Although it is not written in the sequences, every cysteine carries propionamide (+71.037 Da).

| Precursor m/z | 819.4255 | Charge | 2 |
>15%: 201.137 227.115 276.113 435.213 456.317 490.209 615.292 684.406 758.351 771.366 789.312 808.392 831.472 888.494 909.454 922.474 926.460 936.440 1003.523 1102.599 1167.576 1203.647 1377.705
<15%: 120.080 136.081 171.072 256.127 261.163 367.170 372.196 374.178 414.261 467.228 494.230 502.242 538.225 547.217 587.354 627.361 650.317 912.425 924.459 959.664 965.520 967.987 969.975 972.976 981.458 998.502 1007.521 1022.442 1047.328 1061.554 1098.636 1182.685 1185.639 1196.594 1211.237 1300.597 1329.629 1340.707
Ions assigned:
m/z 456.317: y4+
m/z 587.354: y5+ +M
m/z 684.406: y6+ +P
m/z 831.472: y7+ +F
m/z 888.494: y8+ +G
m/z 1003.523: y9+ +D
m/z 1102.599: y10+ +V
m/z 1203.647: y11+ +T
m/z 1377.705: y12+ +C
m/z 261.163: b2+ +LF
m/z 435.213: b3+ +C
m/z 1185.639: y11-H2O+
m/z 936.440: b8-H2O+
m/z 120.080: imm(F)
What it could be:
1) LFCTVDGFPMPIVK [firm, 99%]
Error: +0.5 ppm; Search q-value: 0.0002; Protein: Myomesin-2 (myom2b, A0A8P4G035); Order not shown by the fragments: L1-F2, P11-K14

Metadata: Species of origin: Dicentrarchus labrax. Sample conditions: run type: pooled QC. The peptides result from digestion with trypsin. For these measurements the instrument was TripleTOF 5600.